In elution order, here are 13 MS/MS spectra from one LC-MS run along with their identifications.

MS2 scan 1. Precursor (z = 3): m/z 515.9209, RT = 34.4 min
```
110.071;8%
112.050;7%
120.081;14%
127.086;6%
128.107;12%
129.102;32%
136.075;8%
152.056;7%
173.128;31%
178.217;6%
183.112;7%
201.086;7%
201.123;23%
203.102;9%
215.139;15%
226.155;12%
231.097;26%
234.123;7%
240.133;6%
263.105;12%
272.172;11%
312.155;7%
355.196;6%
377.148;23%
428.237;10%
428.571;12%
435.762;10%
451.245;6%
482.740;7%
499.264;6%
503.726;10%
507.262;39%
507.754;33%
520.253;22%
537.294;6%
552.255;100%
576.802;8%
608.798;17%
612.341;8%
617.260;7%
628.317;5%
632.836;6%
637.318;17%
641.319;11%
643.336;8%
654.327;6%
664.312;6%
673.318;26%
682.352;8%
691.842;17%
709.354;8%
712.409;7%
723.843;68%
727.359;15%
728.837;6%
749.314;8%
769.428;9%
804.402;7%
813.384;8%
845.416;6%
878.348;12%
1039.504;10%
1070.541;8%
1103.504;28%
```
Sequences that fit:
#1 VTEIPKEEKDPGM[Oxidation]G: 99%
Peak labels: 173.13 a2 | 183.11 b2-H2O | 201.12 b2 | 203.10 internal-TE-CO | 226.16 internal-PK | 231.10 internal-TE | 312.16 b3-H2O | 355.20 internal-PKE | 377.15 y4 | 503.73 y9++ | 520.25 y10-CH4SO++ | 552.26 y10++ | 576.80 y11-CH4SO++ | 608.80 y11++ | 641.32 y12-CH4SO++ | 664.31 y12-H2O++ | 673.32 y12++ | 691.84 y13-CH4SO++ | 723.84 y13++ | 727.36 internal-PKEEKD | 749.31 y7 | 878.35 y8 | 1039.50 y10-CH4SO | 1103.50 y10

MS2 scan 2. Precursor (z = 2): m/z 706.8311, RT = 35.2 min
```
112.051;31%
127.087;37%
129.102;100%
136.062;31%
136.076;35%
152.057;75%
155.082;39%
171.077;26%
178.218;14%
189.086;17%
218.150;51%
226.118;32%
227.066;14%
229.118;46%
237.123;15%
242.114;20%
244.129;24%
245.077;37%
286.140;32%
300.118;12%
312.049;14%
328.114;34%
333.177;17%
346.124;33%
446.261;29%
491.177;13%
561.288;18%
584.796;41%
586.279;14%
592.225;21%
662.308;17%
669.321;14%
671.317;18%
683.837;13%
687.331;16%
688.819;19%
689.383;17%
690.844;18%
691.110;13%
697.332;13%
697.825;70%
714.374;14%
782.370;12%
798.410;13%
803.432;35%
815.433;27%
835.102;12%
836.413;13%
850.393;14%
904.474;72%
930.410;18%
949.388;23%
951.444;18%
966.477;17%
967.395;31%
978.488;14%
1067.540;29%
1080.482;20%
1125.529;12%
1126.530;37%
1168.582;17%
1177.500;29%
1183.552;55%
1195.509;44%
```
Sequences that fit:
#1 EDTYTNKDLDKA: 99%
Peak labels: 136.08 Y immonium | 218.15 y2 | 227.07 b2-H2O | 229.12 internal-DL | 244.13 internal-KD | 245.08 b2 | 328.11 b3-H2O | 333.18 y3 | 346.12 b3 | 446.26 y4 | 491.18 b4-H2O | 561.29 y5 | 584.80 y10++ | 592.23 b5-H2O | 662.31 b11++ | 689.38 y6 | 697.83 parent-H2O++ | 803.43 y7 | 904.47 y8 | 949.39 b8-H2O | 967.40 b8 | 1067.54 y9 | 1080.48 b9 | 1168.58 y10 | 1177.50 b10-H2O | 1195.51 b10

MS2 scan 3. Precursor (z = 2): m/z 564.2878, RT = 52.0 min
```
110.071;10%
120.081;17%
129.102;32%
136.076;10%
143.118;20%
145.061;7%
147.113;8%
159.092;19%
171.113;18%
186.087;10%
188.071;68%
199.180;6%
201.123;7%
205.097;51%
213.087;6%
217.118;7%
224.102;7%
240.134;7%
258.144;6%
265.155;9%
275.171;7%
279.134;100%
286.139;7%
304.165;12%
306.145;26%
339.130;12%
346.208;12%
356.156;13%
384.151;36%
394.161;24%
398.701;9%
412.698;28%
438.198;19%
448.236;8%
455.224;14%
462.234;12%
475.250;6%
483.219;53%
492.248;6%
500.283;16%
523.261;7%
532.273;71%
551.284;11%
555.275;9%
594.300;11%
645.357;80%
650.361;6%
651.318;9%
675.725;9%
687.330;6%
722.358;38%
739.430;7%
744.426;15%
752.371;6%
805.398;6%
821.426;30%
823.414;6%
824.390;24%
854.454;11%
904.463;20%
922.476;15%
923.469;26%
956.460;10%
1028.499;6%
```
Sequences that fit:
#1 [Gln->pyro-Glu]-QSANVLGEAQK: 99%
Peak labels: 129.10 y1-H2O | 147.11 y1 | 258.14 y2-NH3 | 275.17 y2 | 346.21 y3 | 356.16 a4 | 384.15 b4 | 455.22 a5 | 475.25 y4 | 483.22 b5 | 532.27 y5 | 645.36 y6 | 744.43 y7

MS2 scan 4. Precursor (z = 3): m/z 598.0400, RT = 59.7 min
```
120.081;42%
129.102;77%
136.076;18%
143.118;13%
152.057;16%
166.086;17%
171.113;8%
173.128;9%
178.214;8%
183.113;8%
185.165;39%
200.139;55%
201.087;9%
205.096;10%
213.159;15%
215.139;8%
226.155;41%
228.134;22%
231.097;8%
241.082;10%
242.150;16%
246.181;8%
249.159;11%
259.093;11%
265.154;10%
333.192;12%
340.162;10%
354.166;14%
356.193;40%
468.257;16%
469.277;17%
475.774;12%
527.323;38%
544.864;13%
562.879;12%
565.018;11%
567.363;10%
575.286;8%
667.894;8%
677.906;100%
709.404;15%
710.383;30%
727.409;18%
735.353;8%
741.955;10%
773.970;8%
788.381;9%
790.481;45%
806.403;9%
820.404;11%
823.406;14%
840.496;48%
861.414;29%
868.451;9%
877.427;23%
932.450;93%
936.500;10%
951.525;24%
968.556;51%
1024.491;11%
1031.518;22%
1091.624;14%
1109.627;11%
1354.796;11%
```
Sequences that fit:
#1 VLPKPALVASRVEVSKV: 90%
Peak labels: 185.17 a2 | 213.16 b2 | 246.18 y2 | 527.32 y15+++ | 565.02 y16+++ | 677.91 y13++ | 741.96 y14++ | 773.97 b15++ | 790.48 y15++ | 1354.80 y13

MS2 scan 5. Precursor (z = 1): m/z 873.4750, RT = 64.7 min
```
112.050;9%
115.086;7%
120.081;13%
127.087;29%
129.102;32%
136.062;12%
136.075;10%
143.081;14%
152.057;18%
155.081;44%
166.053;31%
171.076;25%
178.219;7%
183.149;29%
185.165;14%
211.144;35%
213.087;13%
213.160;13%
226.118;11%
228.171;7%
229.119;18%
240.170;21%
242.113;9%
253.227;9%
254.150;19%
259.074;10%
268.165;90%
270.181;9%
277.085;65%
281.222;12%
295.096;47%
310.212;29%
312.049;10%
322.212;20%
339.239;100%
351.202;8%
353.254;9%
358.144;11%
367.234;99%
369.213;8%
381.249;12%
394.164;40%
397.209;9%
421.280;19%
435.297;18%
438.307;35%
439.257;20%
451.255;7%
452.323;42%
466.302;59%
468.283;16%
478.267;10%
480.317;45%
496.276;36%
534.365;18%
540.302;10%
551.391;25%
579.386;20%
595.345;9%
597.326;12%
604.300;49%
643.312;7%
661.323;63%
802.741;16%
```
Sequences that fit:
#1 IVGPLVEM[Oxidation]: 99%
Peak labels: 166.05 y1 | 185.17 a2 | 213.16 b2 | 254.15 internal-VGP | 268.17 internal-GPL | 270.18 b3 | 277.09 y2-H2O | 295.10 y2 | 310.21 internal-PLV | 339.24 a4 | 367.23 b4 | 394.16 y3 | 439.26 internal-PLVE | 452.32 a5 | 480.32 b5 | 540.30 y5-CH4SO | 551.39 a6 | 579.39 b6 | 597.33 y6-CH4SO | 604.30 y5 | 643.31 y6-H2O | 661.32 y6

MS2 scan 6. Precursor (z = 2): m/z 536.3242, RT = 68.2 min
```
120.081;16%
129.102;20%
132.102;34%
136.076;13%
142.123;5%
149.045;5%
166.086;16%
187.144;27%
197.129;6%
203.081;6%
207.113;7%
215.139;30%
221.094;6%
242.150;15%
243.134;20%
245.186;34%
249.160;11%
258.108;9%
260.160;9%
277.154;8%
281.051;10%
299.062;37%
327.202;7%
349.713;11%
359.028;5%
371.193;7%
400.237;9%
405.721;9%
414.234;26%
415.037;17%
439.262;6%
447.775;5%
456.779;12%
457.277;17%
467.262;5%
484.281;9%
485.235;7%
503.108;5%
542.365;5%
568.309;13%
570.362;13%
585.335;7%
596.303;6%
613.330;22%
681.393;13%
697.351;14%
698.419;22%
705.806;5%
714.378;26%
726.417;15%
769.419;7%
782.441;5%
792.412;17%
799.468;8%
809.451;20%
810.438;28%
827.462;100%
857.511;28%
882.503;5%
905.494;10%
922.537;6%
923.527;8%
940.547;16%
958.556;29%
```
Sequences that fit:
#1 ITKNIQELL: 99%
Peak labels: 132.10 y1 | 187.14 a2 | 197.13 b2-H2O | 215.14 b2 | 242.15 internal-IQ | 243.13 internal-EL | 245.19 y2 | 258.11 internal-QE | 349.71 b6++ | 371.19 internal-IQE | 405.72 b7-NH3++ | 414.23 b7++ | 439.26 b4-H2O | 457.28 b4 | 484.28 y4-H2O | 485.24 internal-NIQE | 542.37 a5 | 570.36 b5 | 681.39 b6-NH3 | 698.42 b6 | 799.47 a7 | 809.45 b7-H2O | 810.44 b7-NH3 | 827.46 b7 | 857.51 y7 | 922.54 b8-H2O | 923.53 b8-NH3 | 940.55 b8 | 958.56 y8

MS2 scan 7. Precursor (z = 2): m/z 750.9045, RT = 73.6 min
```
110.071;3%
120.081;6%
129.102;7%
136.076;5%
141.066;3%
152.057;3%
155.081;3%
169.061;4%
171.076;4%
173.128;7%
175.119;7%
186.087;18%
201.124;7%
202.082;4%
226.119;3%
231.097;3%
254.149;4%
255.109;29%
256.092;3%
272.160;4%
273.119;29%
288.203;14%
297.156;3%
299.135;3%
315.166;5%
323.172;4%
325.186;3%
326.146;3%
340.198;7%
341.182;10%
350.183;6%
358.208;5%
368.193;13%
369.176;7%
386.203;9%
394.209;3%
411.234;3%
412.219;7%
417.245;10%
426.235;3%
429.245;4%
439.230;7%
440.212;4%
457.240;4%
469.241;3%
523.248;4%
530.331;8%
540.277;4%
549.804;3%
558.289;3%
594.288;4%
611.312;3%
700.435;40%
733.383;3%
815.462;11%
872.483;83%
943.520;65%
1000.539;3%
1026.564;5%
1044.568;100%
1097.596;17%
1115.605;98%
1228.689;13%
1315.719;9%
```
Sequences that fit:
#1 ANSLATAGDGLIELR: 99%
Peak labels: 169.06 b2-NH3 | 173.13 internal-SL-CO | 175.12 y1 | 186.09 b2 | 201.12 internal-SL | 202.08 internal-NS | 254.15 internal-SLA-H2O | 255.11 b3-H2O | 256.09 b3-NH3 | 272.16 internal-SLA | 273.12 b3 | 288.20 y2 | 297.16 internal-NSL-H2O | 315.17 internal-NSL | 358.21 a4 | 368.19 b4-H2O | 369.18 b4-NH3 | 386.20 b4 | 417.25 y3 | 429.25 a5 | 439.23 b5-H2O | 440.21 b5-NH3 | 457.24 b5 | 530.33 y4 | 540.28 b6-H2O | 558.29 b6 | 611.31 b7-H2O | 700.44 y6 | 815.46 y7 | 872.48 y8 | 943.52 y9 | 1026.56 y10-H2O | 1044.57 y10 | 1097.60 y11-H2O | 1115.61 y11 | 1228.69 y12 | 1315.72 y13

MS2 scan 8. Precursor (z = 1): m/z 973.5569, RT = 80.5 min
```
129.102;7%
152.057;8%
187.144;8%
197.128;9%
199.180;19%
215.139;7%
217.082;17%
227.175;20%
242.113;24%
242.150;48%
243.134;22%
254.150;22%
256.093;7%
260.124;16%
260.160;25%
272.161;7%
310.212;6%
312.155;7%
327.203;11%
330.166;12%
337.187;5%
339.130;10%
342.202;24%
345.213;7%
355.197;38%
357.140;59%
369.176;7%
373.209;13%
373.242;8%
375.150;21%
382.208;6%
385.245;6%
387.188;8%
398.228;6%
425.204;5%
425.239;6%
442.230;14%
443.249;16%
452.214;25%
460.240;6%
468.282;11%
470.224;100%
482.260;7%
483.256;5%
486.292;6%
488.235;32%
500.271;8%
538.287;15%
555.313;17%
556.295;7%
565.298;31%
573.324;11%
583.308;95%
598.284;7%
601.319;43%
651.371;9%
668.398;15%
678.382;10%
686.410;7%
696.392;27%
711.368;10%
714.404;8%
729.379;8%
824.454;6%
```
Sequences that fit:
#1 ILDTGTIQL: 99%
Peak labels: 199.18 a2 | 227.18 b2 | 242.11 internal-TGT-H2O | 242.15 y2-H2O | 254.15 internal-GTI-H2O | 260.12 internal-TGT | 260.16 y2 | 272.16 internal-GTI | 312.16 internal-LDT-H2O | 330.17 internal-LDT | 342.20 b3 | 373.21 internal-TGTI | 373.24 y3 | 375.15 internal-DTGT | 387.19 internal-LDTG | 425.24 b4-H2O | 443.25 b4 | 482.26 b5-H2O | 500.27 b5 | 573.32 a6 | 583.31 b6-H2O | 601.32 b6 | 686.41 a7 | 696.39 b7-H2O | 714.40 b7 | 729.38 y7-H2O | 824.45 b8-H2O

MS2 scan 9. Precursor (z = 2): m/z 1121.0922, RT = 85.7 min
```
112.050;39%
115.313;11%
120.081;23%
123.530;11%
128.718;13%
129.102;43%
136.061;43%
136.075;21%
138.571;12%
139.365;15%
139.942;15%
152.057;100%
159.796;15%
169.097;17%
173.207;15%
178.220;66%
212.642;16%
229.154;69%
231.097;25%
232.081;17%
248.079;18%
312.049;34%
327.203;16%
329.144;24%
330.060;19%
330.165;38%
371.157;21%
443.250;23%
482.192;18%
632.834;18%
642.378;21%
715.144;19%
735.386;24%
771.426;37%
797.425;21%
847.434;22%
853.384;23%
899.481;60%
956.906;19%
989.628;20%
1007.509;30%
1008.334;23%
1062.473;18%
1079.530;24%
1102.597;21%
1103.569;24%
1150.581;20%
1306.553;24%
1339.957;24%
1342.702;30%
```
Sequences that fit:
#1 TEVIKAEQPDGLILGMGGQTAL: 90%
Peak labels: 231.10 b2 | 329.14 internal-AEQ | 330.17 b3 | 443.25 b4 | 642.38 b6 | 771.43 b7 | 847.43 y9 | 899.48 b8 | 1150.58 b11-H2O | 1342.70 y14

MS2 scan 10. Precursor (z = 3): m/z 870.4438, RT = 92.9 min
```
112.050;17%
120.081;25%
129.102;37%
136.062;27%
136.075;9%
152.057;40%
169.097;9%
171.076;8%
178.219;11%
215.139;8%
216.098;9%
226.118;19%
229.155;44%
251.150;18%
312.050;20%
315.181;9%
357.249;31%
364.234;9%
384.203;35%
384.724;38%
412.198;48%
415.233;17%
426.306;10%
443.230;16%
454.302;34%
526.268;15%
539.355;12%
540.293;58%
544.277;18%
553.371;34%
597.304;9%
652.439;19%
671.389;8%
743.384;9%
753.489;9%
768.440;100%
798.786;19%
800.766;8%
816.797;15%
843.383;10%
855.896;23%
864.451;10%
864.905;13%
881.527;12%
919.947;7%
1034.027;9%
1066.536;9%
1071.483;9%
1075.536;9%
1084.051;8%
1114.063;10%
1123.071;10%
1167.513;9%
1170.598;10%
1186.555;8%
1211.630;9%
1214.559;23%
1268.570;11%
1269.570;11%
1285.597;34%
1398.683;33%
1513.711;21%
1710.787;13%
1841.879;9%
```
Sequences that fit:
#1 [Gln->pyro-Glu]-QAFITAQNHGYALDNTLPAGWKPL: 99%
Peak labels: 120.08 F immonium | 136.08 Y immonium | 169.10 internal-PA | 215.14 internal-IT | 216.10 internal-NT | 226.12 internal-PAG | 229.16 y2 | 315.18 internal-WK | 357.25 y3 | 384.72 y7++ | 412.20 internal-PAGW | 415.23 a4 | 443.23 b4 | 526.27 b5-H2O | 540.29 y10-NH3++ | 544.28 b5 | 597.30 b6-H2O | 671.39 y6 | 768.44 y7 | 855.90 b16-H2O++ | 864.91 b16++ | 881.53 y8 | 1075.54 y20-NH3++ | 1084.05 y20++ | 1214.56 b11 | 1268.57 b12-NH3 | 1269.57 b12-NH3 13C | 1285.60 b12 | 1398.68 b13 | 1513.71 b14 | 1710.79 b16-H2O | 1841.88 b17

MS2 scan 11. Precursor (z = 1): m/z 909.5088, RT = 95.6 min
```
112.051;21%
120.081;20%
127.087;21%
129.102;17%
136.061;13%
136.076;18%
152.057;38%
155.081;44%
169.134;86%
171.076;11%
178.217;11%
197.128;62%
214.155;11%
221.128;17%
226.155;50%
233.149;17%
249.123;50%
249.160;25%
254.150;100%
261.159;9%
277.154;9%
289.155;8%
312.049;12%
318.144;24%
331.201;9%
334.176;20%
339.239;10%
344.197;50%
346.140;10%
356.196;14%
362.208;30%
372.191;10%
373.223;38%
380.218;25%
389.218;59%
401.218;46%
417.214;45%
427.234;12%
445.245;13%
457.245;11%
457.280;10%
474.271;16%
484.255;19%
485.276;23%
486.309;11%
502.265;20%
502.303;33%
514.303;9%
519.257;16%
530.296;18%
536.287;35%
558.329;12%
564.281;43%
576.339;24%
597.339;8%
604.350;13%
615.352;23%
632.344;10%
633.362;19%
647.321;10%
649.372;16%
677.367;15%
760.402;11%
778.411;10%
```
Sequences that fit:
#1 IYGPVFTL: 99%
Peak labels: 120.08 F immonium | 136.08 Y immonium | 233.15 y2 | 249.16 a2 | 277.15 b2 | 334.18 b3 | 362.21 y3-H2O | 380.22 y3 | 502.30 a5 | 530.30 b5 | 558.33 y5-H2O | 576.34 y5 | 615.35 y6-H2O | 633.36 y6 | 649.37 a6 | 677.37 b6 | 760.40 b7-H2O | 778.41 b7

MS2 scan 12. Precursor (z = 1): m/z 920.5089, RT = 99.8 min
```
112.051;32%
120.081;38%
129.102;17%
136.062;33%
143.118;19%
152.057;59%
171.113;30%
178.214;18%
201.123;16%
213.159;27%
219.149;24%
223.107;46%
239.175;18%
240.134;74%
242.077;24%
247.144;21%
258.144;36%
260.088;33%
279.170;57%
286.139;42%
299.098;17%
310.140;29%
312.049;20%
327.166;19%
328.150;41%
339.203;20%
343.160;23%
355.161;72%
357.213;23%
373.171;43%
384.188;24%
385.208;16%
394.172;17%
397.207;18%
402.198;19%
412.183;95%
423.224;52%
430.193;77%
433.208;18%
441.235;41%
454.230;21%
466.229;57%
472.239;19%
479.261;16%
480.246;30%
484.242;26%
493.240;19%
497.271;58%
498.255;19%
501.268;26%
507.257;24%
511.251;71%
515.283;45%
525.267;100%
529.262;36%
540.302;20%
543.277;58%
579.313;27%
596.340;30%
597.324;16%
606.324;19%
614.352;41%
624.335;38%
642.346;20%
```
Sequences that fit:
#1 GLDGSLVFL: 99%
Peak labels: 120.08 F immonium | 143.12 a2 | 171.11 b2 | 242.08 internal-DGS-H2O | 258.14 a3 | 260.09 internal-DGS | 279.17 y2 | 286.14 b3 | 343.16 b4 | 357.21 internal-GSLV | 373.17 internal-LDGS | 402.20 a5 | 412.18 b5-H2O | 430.19 b5 | 515.28 a6 | 525.27 b6-H2O | 543.28 b6 | 614.35 a7 | 624.34 b7-H2O | 642.35 b7

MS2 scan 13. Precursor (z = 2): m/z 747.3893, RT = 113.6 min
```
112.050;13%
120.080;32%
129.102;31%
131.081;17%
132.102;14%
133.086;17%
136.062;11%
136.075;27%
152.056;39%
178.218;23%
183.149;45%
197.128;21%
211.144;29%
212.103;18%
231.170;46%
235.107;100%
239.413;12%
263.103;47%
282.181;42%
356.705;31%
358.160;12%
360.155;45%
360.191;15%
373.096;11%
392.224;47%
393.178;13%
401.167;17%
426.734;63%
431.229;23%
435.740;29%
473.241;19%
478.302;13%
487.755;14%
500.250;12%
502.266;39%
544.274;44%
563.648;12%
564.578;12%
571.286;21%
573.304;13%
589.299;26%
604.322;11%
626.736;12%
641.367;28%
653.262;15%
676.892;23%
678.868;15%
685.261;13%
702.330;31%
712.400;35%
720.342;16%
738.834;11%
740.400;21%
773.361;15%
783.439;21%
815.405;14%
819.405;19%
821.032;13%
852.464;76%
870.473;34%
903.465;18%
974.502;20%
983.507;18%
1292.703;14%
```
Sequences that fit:
#1 DFPIAPVYAASMVL: 99%
Peak labels: 120.08 F immonium | 132.10 y1 | 136.08 Y immonium | 231.17 y2 | 235.11 a2 | 263.10 b2 | 282.18 internal-PIA | 360.16 b3 | 360.19 internal-PVY | 393.18 internal-YAAS | 431.23 y4-H2O | 473.24 b4 | 478.30 internal-PIAPV | 502.27 y5-H2O | 544.27 b5 | 573.30 y6-H2O | 589.30 internal-PVYAAS | 641.37 internal-PIAPVY | 712.40 a7 | 740.40 b7 | 903.47 b8 | 974.50 b9

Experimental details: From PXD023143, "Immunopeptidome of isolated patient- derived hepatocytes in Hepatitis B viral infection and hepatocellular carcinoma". In terms of species, the sample is from Homo sapiens. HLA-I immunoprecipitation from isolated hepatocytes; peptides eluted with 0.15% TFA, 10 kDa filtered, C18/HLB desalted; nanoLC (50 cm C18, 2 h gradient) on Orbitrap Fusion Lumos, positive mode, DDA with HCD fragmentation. The peptides were not produced by a protease digestion step. Data were collected with HCD fragmentation on Orbitrap Fusion Lumos.